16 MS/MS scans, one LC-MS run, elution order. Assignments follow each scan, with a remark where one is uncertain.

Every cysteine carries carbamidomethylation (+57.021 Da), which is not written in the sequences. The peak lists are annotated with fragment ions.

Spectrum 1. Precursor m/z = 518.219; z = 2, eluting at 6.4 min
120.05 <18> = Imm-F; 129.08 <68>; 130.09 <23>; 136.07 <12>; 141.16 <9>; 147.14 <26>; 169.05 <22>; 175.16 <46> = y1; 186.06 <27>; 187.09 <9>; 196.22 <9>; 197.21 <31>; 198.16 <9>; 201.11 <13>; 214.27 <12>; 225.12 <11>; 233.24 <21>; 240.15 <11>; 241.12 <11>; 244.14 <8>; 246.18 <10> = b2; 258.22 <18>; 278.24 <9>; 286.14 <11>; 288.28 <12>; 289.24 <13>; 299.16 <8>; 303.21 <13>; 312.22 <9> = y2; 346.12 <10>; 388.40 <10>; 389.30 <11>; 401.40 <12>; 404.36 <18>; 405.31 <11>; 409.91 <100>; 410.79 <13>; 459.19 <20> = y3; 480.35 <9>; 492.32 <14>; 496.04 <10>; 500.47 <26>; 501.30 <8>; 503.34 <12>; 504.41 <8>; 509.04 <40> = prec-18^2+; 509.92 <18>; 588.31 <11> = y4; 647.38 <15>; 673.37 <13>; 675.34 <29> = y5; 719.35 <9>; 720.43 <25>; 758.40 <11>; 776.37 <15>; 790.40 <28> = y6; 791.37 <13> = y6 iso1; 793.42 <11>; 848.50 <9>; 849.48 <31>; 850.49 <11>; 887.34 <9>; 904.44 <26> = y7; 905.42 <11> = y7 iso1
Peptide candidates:
1. MNDSEFHR, 98%
Calculated mass: 1034.4240 Da | Bonds covered: 7 of 7

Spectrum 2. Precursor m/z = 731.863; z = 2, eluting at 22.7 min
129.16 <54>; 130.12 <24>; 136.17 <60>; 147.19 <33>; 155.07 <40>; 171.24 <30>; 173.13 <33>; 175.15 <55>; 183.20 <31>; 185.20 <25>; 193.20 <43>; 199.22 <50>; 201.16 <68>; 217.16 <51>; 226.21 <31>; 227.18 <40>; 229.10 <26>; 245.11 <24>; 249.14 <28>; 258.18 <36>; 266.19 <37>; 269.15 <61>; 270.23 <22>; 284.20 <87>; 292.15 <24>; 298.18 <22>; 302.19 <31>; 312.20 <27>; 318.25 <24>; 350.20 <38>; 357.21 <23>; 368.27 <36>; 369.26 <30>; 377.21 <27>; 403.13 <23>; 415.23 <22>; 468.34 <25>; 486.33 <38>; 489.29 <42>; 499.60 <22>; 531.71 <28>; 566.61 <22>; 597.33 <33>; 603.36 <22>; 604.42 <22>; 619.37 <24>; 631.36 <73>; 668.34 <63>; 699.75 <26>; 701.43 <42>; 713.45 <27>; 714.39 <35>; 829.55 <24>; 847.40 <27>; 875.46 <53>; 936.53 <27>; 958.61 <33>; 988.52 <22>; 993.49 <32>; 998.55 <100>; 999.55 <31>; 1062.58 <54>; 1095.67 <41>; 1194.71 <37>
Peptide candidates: not identified

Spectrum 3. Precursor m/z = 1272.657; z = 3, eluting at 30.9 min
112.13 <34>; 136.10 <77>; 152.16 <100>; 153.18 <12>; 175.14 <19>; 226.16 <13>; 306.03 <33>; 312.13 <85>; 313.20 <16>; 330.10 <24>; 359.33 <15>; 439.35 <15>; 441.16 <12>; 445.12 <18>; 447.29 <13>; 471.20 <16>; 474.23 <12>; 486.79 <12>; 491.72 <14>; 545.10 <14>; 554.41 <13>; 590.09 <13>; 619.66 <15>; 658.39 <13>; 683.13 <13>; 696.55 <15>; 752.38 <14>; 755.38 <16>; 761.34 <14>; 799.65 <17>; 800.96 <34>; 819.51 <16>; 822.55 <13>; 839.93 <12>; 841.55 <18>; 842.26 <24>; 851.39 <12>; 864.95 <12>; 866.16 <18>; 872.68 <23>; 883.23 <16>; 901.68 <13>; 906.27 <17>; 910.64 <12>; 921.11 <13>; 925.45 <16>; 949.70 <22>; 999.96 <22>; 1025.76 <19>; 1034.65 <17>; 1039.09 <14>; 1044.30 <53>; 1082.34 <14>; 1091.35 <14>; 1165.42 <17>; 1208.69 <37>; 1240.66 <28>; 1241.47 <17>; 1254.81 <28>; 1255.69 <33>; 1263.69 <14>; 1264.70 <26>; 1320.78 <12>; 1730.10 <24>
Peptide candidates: none found

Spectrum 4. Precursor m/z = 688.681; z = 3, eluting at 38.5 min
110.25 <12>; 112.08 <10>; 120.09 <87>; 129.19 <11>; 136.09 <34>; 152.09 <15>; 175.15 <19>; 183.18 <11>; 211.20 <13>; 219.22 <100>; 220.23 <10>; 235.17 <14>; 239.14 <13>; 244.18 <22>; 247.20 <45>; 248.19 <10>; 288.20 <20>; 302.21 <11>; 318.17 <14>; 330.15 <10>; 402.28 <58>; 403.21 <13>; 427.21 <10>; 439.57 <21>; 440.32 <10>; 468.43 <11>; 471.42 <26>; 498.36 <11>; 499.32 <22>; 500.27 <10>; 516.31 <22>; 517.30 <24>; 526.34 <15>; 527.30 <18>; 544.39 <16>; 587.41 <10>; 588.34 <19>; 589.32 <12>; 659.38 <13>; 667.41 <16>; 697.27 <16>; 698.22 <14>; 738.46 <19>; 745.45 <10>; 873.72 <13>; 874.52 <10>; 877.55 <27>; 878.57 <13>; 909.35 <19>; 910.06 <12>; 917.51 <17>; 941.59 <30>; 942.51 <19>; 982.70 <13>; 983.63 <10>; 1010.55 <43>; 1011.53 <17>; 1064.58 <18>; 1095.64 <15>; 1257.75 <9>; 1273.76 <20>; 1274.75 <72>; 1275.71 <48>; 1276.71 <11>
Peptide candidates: no reliable match

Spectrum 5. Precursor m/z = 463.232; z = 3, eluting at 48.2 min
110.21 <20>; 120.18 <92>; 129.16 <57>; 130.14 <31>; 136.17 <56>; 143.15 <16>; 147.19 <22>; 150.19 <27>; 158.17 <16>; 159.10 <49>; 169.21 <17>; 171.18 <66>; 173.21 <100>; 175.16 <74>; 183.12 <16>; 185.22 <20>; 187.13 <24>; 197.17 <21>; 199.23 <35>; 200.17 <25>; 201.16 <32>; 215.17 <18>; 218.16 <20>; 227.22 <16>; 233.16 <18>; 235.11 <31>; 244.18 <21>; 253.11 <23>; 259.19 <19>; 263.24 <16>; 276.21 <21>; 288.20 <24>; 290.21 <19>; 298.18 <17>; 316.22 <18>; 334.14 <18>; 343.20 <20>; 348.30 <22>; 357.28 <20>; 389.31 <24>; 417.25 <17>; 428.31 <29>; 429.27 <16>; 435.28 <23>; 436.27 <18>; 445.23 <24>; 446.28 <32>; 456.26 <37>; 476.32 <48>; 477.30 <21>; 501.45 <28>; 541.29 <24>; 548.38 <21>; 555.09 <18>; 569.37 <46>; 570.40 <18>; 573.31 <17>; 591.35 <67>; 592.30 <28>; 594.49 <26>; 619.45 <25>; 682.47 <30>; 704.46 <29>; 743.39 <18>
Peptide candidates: not identified

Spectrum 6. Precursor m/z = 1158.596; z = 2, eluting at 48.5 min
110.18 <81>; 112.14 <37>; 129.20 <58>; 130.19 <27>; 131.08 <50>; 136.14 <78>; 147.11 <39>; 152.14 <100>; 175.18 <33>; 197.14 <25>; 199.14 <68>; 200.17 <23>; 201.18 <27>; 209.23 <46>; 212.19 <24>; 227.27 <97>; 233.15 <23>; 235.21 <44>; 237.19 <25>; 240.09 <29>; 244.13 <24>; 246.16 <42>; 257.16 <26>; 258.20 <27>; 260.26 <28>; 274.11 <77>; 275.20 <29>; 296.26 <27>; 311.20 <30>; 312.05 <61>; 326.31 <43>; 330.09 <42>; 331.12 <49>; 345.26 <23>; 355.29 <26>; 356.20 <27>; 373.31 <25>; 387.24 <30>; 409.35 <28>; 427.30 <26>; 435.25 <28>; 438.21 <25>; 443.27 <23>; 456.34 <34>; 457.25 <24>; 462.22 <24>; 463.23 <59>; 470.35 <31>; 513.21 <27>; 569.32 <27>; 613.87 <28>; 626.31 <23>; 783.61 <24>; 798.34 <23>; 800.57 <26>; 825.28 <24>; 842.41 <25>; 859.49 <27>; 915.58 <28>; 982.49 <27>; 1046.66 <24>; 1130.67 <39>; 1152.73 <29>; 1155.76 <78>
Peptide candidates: none found

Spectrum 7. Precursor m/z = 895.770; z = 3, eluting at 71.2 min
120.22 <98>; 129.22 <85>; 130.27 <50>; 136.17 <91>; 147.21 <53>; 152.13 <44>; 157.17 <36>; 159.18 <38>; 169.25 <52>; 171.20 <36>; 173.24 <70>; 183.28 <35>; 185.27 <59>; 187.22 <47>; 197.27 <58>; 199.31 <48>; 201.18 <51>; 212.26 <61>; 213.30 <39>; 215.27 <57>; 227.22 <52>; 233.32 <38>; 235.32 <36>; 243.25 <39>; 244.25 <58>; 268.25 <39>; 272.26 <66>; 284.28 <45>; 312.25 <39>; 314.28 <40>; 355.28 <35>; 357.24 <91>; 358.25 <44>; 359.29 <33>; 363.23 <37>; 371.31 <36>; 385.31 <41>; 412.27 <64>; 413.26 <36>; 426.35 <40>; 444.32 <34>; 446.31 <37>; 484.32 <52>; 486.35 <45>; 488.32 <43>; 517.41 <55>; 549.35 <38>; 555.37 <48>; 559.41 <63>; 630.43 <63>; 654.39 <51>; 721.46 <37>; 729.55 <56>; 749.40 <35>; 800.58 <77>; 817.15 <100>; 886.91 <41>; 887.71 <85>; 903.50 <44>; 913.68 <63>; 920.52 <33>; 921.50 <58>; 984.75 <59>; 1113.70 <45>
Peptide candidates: unknown

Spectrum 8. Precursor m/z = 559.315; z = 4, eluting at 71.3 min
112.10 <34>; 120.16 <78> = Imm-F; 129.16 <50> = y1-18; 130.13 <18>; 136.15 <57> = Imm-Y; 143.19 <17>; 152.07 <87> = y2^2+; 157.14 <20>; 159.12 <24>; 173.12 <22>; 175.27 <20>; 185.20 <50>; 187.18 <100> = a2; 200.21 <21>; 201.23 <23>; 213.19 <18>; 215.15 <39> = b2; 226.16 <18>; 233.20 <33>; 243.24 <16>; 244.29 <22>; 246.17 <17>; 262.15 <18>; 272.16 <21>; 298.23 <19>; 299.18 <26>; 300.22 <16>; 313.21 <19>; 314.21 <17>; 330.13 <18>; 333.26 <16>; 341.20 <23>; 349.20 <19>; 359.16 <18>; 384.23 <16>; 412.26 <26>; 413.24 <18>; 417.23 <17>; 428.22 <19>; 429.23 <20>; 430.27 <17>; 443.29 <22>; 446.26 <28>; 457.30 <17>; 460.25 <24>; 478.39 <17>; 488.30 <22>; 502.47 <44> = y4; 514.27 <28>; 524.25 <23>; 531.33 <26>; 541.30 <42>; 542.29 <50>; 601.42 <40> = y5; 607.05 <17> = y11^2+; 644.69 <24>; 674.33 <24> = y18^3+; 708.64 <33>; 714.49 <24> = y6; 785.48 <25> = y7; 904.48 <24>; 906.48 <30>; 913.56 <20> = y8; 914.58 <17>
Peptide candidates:
1. DVAQLKGFYDAIQALVAQRK, 95%
Calculated mass: 2233.2219 Da | Bonds covered: 8 of 19

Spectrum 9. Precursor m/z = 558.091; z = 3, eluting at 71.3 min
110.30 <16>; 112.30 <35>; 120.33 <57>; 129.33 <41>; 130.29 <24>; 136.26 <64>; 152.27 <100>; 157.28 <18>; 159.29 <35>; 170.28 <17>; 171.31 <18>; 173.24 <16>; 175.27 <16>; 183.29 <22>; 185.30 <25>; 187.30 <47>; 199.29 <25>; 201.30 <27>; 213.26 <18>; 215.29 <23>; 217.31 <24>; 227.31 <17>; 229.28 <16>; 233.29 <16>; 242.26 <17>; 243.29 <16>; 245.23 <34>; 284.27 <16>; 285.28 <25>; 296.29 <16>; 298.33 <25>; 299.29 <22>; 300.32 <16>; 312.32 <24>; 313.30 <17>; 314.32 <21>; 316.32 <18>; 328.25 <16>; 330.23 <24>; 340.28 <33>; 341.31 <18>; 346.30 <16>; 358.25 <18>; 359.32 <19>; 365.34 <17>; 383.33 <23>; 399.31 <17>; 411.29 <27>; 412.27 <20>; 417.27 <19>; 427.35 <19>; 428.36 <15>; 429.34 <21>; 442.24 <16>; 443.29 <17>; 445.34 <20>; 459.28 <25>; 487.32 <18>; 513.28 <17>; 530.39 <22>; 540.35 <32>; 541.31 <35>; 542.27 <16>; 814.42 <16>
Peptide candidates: unassigned

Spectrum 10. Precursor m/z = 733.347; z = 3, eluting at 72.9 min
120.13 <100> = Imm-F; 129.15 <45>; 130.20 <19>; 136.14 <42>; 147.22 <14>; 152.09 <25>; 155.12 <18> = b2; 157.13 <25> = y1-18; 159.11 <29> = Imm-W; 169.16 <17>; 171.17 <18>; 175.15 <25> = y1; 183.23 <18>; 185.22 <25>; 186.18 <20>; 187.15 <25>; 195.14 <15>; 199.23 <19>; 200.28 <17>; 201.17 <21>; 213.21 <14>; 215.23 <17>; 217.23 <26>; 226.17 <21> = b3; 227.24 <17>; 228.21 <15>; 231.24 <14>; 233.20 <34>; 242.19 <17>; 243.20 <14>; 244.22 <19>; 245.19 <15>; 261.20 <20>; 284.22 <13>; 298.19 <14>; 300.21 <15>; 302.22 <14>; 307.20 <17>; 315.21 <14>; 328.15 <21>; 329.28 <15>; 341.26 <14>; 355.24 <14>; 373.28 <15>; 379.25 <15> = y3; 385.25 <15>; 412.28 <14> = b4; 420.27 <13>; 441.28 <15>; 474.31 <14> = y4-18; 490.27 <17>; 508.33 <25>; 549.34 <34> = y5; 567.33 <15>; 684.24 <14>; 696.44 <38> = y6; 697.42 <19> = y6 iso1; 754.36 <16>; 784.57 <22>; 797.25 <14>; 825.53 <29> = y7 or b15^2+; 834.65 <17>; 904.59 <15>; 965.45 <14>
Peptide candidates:
1. GPAWANSLFEDNAEFGLGFR, 95%
Calculated mass: 2197.0229 Da | Bonds covered: 7 of 19

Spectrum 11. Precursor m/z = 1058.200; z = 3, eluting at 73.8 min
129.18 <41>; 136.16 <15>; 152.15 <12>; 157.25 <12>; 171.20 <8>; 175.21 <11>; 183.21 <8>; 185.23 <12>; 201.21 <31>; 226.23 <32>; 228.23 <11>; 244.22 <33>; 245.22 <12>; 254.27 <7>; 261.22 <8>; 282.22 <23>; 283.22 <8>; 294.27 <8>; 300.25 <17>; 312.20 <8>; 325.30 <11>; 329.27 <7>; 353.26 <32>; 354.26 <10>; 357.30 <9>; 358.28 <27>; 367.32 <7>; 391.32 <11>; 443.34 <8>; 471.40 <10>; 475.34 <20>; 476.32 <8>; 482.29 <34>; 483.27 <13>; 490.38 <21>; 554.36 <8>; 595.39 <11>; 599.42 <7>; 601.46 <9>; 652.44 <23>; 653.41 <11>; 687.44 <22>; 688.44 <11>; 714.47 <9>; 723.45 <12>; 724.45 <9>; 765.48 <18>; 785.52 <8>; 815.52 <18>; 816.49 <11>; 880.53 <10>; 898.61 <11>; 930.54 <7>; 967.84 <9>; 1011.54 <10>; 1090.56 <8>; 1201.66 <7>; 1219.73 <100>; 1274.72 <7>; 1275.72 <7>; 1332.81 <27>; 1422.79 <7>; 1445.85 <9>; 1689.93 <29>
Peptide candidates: none found

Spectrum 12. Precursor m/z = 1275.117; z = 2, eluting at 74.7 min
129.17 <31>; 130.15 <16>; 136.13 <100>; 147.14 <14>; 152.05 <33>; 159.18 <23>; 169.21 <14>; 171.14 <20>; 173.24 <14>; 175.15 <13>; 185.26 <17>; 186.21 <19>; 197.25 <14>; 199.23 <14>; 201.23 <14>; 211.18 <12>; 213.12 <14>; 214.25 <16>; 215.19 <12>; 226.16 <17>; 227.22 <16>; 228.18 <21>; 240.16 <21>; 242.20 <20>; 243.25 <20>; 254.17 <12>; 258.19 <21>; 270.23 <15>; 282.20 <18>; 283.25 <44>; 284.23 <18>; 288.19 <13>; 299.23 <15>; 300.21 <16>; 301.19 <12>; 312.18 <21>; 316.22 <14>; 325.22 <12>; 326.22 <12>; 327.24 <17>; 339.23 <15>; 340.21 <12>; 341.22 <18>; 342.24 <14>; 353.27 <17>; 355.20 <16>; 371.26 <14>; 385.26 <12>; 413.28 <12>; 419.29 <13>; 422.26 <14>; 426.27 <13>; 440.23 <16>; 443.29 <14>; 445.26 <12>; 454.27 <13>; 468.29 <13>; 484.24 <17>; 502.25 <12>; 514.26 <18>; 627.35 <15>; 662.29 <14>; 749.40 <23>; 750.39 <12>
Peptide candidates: no reliable match

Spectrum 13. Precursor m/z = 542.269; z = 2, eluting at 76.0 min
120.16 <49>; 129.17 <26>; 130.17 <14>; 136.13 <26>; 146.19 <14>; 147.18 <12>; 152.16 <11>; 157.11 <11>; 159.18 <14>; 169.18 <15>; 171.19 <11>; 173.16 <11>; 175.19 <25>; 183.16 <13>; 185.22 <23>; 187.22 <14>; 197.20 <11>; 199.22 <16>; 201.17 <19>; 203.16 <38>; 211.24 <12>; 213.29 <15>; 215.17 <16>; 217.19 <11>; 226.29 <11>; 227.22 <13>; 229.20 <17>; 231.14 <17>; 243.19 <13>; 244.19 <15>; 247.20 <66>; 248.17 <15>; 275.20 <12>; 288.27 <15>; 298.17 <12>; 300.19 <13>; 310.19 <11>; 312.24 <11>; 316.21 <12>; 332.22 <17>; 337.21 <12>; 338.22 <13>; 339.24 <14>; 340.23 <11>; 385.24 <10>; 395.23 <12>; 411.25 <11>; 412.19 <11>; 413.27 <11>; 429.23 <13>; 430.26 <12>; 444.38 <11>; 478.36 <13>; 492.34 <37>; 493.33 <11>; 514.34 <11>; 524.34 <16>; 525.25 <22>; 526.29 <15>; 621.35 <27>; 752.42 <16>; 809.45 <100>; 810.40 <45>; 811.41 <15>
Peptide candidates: unidentified

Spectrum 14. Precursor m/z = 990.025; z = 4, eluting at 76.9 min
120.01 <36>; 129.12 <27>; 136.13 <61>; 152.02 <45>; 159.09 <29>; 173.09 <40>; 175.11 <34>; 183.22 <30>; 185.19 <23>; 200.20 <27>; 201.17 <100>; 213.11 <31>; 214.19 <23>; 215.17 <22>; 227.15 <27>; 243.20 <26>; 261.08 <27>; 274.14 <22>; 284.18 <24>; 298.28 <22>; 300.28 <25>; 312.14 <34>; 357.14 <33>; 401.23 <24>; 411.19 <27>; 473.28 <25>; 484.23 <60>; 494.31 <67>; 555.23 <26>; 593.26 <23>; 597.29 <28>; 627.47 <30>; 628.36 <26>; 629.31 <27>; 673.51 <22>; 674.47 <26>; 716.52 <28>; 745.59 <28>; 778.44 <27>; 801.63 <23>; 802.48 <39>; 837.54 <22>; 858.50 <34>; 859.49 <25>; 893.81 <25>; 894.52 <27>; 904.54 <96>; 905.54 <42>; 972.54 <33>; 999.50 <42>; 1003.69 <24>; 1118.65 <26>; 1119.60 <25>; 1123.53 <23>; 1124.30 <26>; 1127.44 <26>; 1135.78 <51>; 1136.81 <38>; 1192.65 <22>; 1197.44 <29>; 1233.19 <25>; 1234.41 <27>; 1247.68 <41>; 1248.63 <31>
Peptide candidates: no reliable match

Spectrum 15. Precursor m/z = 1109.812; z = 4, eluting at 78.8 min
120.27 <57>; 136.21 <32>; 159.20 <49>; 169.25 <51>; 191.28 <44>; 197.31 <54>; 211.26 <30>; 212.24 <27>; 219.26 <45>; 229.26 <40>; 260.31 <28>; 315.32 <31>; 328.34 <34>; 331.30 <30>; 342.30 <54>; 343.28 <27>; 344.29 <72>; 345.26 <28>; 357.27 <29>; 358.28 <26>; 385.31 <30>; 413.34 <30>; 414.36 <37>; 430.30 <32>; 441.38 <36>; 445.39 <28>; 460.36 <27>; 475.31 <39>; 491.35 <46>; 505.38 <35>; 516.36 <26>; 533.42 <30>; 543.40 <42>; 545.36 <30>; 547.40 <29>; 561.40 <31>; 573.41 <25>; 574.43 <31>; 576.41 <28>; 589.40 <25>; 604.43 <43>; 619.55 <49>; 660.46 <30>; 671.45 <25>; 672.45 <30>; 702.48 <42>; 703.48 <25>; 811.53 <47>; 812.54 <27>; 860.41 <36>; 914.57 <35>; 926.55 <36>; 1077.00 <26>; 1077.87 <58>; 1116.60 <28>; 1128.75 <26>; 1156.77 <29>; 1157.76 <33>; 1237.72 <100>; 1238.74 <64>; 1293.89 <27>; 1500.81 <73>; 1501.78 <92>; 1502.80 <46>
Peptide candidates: unidentified

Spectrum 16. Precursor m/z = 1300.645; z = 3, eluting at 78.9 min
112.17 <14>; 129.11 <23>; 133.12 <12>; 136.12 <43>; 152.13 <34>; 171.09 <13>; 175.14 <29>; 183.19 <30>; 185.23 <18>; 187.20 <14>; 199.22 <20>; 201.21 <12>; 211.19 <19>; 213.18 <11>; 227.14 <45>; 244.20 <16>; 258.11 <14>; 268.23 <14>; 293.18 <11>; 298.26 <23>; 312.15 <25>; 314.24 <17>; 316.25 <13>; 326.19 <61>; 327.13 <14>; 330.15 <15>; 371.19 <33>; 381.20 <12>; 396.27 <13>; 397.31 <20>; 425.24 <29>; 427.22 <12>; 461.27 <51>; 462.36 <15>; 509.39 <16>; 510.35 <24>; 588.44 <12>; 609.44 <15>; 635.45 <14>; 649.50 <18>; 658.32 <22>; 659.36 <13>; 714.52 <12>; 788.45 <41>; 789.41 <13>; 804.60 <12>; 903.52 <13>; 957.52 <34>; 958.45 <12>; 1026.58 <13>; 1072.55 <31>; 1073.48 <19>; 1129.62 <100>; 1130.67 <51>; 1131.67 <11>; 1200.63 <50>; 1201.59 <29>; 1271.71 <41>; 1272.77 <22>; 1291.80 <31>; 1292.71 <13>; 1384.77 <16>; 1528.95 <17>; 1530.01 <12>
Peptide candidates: unknown

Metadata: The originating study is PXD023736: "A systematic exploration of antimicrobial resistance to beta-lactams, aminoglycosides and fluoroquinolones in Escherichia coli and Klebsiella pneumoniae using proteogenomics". The sample comes from Escherichia coli. Sample details: material: cell pellet; medium: Mueller-Hinton II broth; time: overnight culture. Enzymatic digestion was performed using trypsin. MS/MS on Orbitrap Fusion Lumos, fragmentation by HCD. Fragments were measured at unit resolution, so match them within 0.5 m/z.